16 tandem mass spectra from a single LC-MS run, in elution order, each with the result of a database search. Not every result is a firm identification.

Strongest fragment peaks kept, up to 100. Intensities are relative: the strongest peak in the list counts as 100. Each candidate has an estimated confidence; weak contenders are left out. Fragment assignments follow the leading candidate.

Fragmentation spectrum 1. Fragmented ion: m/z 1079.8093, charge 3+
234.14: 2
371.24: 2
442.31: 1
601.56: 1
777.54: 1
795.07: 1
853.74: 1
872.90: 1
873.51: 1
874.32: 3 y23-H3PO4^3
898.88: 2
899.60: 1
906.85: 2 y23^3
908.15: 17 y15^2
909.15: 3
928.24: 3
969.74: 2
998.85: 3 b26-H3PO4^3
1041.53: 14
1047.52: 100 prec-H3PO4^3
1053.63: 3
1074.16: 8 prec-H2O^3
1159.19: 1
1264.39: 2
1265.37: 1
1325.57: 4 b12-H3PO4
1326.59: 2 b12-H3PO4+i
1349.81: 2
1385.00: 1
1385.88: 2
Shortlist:
* LYQDTRGSYGS(ph)DPEEEEYRQQLAAHSK, 50%
* LYQDTRGS(ph)YGSDPEEEEYRQQLAAHSK, 30%
* LYQDT(ph)RGSYGSDPEEEEYRQQLAAHSK, 5%
* other, 15%
The site of the modification is ambiguous.
Measured neutral mass: 3236.406 Da

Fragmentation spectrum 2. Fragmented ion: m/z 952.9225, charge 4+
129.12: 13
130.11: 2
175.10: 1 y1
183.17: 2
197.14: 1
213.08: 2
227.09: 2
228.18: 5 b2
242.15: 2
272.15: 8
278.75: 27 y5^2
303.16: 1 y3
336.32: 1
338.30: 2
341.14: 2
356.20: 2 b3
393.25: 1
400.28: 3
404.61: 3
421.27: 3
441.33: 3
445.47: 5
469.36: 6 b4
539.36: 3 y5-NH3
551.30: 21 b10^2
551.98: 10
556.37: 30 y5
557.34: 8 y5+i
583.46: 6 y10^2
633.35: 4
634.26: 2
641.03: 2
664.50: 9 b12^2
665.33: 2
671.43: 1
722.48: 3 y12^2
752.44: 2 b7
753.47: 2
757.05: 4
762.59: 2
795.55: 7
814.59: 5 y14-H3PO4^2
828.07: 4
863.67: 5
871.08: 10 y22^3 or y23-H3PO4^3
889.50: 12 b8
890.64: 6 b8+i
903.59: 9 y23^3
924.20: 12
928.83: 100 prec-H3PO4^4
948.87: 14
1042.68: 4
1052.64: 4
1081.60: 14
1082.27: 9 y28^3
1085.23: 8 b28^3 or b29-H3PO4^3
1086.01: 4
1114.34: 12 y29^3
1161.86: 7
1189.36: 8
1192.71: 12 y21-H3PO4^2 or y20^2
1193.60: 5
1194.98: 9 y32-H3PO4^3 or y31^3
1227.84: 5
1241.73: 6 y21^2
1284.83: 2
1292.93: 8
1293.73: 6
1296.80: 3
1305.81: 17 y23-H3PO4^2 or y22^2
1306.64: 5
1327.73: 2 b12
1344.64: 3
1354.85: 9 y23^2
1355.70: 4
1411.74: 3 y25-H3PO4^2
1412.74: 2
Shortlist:
* KVQIPVSHPDPEPVSDNEDDS(ph)YDEEVHDPRAGR, 80%
* KVQIPVSHPDPEPVSDNEDDSY(ph)DEEVHDPRAGR, 15%
The site of the modification is ambiguous.
Measured neutral mass: 3807.661 Da

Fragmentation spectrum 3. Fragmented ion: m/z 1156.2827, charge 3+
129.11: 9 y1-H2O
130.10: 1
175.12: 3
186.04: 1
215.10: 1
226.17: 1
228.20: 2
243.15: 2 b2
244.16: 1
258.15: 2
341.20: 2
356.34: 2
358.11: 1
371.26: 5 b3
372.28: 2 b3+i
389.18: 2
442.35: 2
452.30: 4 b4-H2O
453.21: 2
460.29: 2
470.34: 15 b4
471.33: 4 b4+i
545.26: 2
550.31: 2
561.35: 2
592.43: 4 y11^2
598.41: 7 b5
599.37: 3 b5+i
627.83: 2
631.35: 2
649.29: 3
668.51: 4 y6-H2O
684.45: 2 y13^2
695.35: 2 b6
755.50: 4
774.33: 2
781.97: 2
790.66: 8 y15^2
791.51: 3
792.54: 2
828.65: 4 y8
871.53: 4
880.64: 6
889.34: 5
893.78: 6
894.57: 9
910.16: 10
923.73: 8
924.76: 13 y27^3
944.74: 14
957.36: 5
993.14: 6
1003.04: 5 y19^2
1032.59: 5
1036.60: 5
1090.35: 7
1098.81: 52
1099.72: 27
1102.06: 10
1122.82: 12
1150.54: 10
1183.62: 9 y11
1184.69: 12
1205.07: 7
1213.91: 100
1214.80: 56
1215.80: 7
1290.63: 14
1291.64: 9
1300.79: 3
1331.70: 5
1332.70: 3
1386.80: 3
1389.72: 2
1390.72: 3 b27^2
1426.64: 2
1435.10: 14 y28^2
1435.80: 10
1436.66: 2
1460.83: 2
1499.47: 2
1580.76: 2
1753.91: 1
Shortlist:
* IEKVKPPPSPTTEGPSLQPDLAPEEAAGTQRPK picked at isotope +1, 98%
Molecular formula: C152H249N41O51
Calculated monoisotopic mass: 3464.8151 Da
Measured neutral mass: 3465.826 Da (M+1 peak)
Order not fixed by the main ion series: I1-E2, P7-G14, P15-Q18, P19-D20, L21-A22, P23-E25, G28-K33

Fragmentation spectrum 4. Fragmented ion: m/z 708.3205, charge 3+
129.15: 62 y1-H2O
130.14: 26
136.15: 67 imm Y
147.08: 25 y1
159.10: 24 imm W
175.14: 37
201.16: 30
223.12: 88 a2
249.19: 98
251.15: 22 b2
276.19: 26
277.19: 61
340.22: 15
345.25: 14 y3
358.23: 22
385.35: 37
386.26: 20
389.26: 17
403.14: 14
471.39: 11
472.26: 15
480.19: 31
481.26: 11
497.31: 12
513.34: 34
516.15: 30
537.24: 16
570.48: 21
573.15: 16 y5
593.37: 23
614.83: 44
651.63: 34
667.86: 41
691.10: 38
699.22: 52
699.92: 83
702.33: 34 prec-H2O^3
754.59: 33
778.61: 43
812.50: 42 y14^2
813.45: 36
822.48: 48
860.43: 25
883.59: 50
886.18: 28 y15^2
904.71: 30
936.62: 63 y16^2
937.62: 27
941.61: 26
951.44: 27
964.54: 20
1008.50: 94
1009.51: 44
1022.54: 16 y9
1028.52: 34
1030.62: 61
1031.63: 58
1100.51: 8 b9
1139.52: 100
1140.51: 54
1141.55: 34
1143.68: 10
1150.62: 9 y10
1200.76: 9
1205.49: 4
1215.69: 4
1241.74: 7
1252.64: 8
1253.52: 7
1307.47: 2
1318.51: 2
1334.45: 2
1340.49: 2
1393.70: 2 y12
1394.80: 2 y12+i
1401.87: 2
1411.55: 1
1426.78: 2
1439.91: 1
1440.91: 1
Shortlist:
* SYTM(ox)DDGWKYNGDVEVVK picked at isotope +1, 99%
Molecular formula: C93H136N22O33S
Calculated monoisotopic mass: 2120.9361 Da
Measured neutral mass: 2121.940 Da (M+1 peak)
Order not fixed by the main ion series: S1-Y2, G7-W8, Y10-D13, V14-E15

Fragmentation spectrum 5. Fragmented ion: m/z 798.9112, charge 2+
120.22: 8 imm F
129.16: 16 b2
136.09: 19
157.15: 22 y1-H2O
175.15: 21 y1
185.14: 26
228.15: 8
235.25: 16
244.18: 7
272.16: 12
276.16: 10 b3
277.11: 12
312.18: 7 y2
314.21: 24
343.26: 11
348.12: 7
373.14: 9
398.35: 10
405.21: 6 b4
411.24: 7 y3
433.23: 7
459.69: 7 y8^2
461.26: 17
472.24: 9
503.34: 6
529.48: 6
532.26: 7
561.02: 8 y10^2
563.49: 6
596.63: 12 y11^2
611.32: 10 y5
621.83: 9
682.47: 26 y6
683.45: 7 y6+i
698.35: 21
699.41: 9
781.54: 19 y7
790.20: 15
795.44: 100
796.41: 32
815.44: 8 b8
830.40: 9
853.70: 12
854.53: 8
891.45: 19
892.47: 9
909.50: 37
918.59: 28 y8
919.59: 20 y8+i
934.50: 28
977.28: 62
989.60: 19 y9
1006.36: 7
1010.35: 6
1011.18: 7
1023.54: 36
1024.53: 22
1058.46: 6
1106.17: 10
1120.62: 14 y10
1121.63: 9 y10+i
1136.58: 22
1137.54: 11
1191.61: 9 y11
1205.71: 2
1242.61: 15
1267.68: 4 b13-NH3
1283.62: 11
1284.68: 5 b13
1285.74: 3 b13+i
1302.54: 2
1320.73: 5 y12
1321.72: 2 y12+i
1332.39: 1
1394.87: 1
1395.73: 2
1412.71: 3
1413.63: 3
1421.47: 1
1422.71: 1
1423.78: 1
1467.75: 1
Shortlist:
* GAFEAMAHVASLVHR picked at isotope +1, 99%
Molecular formula: C70H110N22O19S
Calculated monoisotopic mass: 1594.8038 Da
Measured neutral mass: 1595.808 Da (M+1 peak)
Order not fixed by the main ion series: G1-A2, S11-L12

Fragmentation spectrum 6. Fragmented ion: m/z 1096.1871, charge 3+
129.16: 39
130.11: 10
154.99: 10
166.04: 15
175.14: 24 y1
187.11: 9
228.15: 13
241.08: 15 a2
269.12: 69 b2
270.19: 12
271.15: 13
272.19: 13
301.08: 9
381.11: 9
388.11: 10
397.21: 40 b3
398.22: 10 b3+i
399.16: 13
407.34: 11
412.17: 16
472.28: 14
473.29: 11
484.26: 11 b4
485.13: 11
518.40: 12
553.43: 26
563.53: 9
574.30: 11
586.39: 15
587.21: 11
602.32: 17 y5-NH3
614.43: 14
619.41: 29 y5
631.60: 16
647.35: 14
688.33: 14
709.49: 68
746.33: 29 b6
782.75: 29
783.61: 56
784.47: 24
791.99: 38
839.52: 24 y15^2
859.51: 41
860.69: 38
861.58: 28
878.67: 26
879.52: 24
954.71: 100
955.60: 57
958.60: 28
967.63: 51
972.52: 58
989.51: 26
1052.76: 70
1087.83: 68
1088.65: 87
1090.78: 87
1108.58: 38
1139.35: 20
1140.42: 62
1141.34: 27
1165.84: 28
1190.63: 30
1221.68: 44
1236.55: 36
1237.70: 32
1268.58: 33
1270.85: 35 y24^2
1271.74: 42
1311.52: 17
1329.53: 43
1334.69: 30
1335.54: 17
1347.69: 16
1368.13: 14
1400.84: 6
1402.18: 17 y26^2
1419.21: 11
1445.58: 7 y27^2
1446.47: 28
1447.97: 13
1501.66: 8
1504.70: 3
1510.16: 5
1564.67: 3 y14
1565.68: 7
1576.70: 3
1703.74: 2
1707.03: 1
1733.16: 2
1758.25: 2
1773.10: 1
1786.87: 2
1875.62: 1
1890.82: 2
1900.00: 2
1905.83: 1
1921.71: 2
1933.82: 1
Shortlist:
* MHQSFDFDGGIASSKLPGQEGVHIQPMSER picked at isotope +1, 85%
* other, 15%
Molecular formula: C141H217N41O46S2
Calculated monoisotopic mass: 3284.5343 Da
Measured neutral mass: 3285.539 Da (M+1 peak)
Order not fixed by the main ion series: M1-H2, F5-D6, F7-K15, P17-Q25, P26-E29

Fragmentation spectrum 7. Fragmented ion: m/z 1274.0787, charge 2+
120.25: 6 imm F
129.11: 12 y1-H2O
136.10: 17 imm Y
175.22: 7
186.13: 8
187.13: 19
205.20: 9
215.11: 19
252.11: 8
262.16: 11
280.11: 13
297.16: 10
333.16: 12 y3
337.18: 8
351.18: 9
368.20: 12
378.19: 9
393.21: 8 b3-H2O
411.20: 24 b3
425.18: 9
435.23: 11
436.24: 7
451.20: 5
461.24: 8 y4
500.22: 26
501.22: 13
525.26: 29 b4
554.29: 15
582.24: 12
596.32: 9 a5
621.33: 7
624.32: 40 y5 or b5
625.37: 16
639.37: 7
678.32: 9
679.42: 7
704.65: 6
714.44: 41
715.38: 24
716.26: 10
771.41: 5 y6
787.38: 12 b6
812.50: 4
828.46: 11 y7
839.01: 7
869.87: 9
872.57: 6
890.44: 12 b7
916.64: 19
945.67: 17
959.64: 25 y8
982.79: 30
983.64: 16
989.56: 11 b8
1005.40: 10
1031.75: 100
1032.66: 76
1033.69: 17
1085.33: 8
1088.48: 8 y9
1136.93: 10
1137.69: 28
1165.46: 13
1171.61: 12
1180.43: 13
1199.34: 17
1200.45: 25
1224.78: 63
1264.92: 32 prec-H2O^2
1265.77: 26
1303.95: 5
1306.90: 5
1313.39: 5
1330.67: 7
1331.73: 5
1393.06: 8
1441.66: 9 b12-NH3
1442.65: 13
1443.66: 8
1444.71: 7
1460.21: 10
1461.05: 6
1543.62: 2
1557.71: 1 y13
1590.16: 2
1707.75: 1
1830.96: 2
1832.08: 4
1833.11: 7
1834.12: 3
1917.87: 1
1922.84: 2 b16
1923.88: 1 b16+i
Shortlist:
* SWHNVYCVINNQEMGFYKDAK picked at isotope +1, 80%
* other, 20%
Measured neutral mass: 2546.143 Da (M+1 peak)

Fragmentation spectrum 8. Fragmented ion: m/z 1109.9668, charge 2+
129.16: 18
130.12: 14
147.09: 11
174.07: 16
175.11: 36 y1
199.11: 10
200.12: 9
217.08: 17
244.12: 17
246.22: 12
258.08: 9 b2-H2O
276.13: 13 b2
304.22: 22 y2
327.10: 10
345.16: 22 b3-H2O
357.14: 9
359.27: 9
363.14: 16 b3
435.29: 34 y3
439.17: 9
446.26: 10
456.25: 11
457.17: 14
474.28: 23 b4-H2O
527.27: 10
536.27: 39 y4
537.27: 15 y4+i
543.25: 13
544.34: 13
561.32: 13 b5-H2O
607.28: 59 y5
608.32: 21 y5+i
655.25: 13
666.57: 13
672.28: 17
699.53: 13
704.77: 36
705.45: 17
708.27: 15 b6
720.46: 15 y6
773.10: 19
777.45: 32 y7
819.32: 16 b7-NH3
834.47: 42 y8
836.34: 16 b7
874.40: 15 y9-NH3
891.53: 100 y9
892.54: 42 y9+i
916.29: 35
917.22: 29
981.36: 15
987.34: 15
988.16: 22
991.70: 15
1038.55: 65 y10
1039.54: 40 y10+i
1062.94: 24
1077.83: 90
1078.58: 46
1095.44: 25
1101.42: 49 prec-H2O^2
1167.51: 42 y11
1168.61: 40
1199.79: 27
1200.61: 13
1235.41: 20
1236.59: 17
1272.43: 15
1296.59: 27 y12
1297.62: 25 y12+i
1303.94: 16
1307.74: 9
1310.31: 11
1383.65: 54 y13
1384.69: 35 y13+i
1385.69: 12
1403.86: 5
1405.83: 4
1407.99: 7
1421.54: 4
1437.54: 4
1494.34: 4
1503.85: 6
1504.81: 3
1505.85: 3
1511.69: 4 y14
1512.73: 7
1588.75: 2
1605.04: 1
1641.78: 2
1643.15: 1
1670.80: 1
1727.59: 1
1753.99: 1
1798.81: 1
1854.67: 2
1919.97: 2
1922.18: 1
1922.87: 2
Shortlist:
* GW(diox)SESEQSEEFGGGIATMER, 85%
* other, 15%
Molecular formula: C91H135N25O38S
Calculated monoisotopic mass: 2217.9121 Da
Precursor mass error: +3.1 ppm
Measured neutral mass: 2217.919 Da
Order not fixed by the main ion series: G1-W2, E4-E6

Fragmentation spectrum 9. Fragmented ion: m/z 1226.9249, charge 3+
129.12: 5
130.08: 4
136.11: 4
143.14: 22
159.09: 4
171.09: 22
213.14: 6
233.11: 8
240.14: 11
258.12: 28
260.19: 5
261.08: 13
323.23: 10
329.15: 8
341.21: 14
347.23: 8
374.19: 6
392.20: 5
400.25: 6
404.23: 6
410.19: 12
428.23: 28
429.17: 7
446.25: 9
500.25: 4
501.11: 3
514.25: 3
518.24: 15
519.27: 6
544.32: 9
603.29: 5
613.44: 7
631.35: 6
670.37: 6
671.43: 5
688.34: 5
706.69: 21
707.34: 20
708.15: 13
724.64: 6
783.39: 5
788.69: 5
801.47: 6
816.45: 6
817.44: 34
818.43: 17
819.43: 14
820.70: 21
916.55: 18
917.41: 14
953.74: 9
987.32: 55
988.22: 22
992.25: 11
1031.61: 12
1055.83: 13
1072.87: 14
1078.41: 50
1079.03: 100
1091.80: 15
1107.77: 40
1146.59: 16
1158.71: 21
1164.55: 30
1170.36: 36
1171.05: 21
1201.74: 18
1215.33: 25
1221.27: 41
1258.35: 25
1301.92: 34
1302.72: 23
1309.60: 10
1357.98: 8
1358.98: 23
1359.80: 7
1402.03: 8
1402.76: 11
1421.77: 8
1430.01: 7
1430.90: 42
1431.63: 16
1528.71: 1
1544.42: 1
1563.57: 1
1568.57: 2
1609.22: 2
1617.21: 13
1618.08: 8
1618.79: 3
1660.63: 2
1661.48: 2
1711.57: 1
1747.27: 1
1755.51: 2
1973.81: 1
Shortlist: no confident match
Measured neutral mass: 3677.753 Da

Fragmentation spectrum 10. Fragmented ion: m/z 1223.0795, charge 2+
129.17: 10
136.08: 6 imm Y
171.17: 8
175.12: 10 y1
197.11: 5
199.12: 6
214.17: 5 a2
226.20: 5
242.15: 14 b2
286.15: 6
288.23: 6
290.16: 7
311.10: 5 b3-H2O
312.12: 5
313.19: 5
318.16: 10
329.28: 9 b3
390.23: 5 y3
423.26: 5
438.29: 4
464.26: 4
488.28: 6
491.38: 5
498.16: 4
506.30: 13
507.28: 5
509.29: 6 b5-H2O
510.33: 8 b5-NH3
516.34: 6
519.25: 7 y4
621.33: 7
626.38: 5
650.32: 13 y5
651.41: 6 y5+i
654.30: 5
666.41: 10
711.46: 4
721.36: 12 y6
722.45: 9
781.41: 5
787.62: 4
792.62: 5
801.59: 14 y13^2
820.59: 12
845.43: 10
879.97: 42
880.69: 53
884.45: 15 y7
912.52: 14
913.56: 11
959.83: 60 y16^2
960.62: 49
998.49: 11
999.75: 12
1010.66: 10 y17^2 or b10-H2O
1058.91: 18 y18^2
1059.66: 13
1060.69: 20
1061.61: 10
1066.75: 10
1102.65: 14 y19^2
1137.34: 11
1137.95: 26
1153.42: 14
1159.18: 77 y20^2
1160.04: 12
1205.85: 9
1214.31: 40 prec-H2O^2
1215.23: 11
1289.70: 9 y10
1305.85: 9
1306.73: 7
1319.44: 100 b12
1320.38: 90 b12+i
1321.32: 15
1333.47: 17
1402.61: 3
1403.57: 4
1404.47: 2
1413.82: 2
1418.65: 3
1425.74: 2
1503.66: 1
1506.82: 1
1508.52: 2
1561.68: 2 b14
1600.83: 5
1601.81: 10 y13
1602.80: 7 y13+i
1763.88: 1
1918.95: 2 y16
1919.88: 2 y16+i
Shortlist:
* QLSPTPGYPSQYQ(deam)LYAMENTR, 60%
* QLSPTPGYPSQ(deam)YQLYAMENTR, 5%
* other, 35%
The site of the modification is ambiguous.
Measured neutral mass: 2444.144 Da

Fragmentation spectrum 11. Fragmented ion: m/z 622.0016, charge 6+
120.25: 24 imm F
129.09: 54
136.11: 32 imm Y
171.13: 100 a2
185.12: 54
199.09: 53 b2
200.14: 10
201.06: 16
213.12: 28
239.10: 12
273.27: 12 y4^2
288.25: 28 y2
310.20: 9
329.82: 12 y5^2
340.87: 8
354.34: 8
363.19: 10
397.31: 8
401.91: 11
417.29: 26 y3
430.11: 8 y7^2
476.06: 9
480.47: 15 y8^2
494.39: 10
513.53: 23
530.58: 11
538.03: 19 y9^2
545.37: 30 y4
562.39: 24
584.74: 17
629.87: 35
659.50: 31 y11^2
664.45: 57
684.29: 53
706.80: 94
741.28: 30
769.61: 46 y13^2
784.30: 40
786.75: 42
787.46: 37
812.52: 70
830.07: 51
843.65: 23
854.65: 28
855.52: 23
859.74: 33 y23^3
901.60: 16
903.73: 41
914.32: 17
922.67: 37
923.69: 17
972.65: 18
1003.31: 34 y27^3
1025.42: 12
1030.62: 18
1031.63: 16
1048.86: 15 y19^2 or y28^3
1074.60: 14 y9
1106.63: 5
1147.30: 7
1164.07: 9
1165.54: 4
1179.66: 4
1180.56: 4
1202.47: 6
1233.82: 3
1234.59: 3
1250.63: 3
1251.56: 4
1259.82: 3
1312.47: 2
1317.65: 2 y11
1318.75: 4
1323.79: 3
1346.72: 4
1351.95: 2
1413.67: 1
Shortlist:
* VVLVATHADIMNIPRPAGGEFGYDKDTSLLKEIR picked at isotope +1, 85%
* other, 15%
Molecular formula: C166H269N45O50S
Calculated monoisotopic mass: 3724.9611 Da
Measured neutral mass: 3725.966 Da (M+1 peak)
Order not fixed by the main ion series: L3-H7, A8-M11, N12-F21, G22-Y23, D24-K25, S28-L29, I33-R34

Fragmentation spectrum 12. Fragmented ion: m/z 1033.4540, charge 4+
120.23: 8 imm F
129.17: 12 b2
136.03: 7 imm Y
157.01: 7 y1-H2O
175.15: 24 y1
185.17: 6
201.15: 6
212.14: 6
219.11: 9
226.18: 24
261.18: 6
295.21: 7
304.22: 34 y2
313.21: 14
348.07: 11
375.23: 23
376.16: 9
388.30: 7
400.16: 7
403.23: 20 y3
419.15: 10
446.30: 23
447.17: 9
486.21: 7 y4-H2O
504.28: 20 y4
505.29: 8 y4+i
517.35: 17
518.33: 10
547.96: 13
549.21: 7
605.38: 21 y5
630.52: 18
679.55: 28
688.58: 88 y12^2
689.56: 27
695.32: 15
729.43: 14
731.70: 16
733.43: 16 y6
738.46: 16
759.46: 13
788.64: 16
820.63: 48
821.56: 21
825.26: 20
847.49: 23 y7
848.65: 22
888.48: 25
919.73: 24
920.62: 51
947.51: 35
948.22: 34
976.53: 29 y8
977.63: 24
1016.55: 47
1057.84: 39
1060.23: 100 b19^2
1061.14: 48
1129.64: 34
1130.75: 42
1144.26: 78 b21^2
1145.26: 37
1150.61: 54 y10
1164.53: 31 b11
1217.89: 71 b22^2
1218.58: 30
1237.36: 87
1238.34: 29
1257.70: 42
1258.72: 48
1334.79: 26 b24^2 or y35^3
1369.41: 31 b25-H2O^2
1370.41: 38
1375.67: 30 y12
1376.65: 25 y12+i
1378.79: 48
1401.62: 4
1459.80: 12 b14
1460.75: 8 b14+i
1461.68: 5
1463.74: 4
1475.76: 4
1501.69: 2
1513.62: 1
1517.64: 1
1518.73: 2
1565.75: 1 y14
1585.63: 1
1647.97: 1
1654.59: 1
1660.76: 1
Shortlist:
* GASQFMGHGYQPPTYHDMLPAFMCSPQSSENQTTVER picked at isotope +1, 98%
Molecular formula: C177H261N49O58S4
Calculated monoisotopic mass: 4128.7863 Da
Measured neutral mass: 4129.787 Da (M+1 peak)
Order not fixed by the main ion series: G1-A2, S3-Q11, P12-T14, Y15-L19, P20-A21, C24-S25, P26-Q27

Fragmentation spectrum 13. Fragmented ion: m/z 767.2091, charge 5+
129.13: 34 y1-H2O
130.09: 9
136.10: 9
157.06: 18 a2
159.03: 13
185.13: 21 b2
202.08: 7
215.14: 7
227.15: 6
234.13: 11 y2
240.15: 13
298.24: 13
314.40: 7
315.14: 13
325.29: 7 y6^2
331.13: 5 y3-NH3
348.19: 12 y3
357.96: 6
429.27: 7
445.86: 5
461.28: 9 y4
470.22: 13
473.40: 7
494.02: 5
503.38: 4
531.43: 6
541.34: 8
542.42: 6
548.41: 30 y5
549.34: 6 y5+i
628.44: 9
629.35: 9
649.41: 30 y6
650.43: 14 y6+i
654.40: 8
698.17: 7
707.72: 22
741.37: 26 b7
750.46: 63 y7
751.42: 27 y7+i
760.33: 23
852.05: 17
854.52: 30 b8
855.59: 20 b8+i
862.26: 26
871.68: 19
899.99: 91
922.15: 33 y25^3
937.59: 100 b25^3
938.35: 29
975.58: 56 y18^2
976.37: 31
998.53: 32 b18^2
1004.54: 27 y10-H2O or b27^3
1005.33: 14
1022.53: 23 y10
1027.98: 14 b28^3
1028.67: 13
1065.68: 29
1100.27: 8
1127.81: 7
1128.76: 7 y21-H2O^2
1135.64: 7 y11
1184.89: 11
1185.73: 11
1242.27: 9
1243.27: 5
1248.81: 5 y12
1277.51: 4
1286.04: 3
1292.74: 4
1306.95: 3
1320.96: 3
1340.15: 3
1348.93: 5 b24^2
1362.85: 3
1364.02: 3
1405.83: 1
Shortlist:
* ALEKGLEILTDMSRPVQLSDRETLLNSATTSLNSK picked at isotope +1, 45%
* ALEKGLEILTDMSRPVQ(deam)LSDRETLLNSATTSLNSK, 25%
* ALEKGLEILTDMSR(cit)PVQLSDRETLLNSATTSLNSK, 10%
* ALEKGLEILTDMSRPVQLSDR(cit)ETLLNSATTSLNSK, 5%
* other, 15%
Measured neutral mass: 3831.009 Da (M+1 peak)

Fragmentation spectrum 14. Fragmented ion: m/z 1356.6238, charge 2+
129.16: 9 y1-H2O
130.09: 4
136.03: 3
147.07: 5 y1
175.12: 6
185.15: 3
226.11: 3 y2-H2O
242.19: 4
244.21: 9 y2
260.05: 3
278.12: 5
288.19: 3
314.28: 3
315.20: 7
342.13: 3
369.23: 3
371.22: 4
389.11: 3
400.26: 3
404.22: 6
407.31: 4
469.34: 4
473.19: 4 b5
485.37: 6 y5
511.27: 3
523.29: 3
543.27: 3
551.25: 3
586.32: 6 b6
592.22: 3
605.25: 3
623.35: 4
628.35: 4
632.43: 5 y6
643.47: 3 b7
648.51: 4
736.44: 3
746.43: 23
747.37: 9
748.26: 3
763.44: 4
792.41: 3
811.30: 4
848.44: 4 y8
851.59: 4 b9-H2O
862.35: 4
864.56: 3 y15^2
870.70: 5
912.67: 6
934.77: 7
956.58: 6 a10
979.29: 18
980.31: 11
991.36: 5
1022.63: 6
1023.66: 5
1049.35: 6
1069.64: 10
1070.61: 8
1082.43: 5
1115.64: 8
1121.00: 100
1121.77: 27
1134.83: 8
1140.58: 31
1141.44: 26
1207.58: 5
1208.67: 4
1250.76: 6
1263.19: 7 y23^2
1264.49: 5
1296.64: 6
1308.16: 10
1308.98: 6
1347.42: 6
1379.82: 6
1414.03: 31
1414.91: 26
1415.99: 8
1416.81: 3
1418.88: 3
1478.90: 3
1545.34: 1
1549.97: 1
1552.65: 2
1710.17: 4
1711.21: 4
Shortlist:
* ADKSALGPEDFMDEEDLSEFGIAPK picked at isotope +1, 90%
Molecular formula: C118H179N27O44S
Calculated monoisotopic mass: 2710.2320 Da
Measured neutral mass: 2711.233 Da (M+1 peak)
Order not fixed by the main ion series: A1-D2, K3-A5, P8-D10, F11-L17, S18-E19, G21-A23

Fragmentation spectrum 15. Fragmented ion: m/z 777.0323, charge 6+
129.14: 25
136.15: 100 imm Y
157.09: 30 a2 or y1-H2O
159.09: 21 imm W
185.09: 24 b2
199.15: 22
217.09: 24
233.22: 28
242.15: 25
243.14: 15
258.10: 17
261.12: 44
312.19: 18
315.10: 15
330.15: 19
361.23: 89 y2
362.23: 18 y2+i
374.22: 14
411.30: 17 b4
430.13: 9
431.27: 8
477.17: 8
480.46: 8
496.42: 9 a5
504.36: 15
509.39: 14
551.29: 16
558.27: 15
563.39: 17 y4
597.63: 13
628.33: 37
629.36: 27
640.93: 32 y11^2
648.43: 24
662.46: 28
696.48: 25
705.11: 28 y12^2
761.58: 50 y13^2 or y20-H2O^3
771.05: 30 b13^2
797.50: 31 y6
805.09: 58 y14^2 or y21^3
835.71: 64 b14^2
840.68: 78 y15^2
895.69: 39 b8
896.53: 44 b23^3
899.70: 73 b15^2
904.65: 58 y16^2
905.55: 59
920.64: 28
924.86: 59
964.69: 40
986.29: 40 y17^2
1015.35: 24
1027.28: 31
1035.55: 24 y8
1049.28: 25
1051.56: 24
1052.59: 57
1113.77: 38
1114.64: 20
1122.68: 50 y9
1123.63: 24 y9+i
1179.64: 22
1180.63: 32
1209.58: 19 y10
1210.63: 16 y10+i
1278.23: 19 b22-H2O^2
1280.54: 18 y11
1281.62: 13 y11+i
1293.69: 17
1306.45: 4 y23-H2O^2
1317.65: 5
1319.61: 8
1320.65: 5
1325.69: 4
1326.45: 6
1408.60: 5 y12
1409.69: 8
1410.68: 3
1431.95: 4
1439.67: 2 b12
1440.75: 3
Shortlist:
* SPILLHPHWDQDTEQETSELESLYQASLQASSHTAYSDWR picked at isotope +1, 65%
* SPILLHPHWDQ(deam)DTEQETSELESLYQASLQASSHTAYSDWR, 20%
* SPILLHPHWDQDTEQ(deam)ETSELESLYQASLQASSHTAYSDWR, 5%
The 1 Da shift has two readings: isotope or deamidation.
Measured neutral mass: 4656.150 Da (M+1 peak)

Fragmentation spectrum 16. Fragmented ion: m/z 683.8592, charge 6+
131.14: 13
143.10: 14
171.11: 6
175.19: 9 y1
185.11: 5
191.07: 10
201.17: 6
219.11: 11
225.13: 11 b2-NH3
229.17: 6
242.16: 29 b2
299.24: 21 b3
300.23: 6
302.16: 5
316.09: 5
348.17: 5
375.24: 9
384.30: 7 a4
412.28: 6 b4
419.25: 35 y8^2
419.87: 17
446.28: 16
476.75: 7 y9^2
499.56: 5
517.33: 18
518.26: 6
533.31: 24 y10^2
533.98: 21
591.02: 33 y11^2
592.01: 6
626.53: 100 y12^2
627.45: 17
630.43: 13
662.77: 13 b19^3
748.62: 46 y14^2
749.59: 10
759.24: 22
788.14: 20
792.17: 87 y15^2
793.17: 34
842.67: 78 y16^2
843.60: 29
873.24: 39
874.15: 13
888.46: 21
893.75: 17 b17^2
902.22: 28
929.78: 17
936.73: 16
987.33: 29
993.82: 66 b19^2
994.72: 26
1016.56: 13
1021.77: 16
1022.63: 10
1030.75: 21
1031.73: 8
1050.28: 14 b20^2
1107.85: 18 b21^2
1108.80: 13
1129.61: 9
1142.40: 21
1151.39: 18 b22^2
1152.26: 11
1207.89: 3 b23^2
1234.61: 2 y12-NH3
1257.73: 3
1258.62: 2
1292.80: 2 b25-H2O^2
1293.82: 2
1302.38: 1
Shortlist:
* LQGLPPDRGIIRPGSLDAEIDSLTSMLADLDGGRSHAPR picked at isotope +1, 35%
* other, 65%
Measured neutral mass: 4097.112 Da (M+1 peak)

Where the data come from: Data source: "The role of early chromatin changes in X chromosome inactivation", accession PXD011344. Organism(s): Mus musculus. Sample details: strain: TX1072 female embryonic stem cell line or derived clone; material: embryonic stem cell nuclear extract; extract: anti-FLAG immunoprecipitation, on-bead digest. Enzyme: trypsin. Setup: Orbitrap Fusion, HCD. Fragment masses are of low resolution, good to about 0.5 m/z.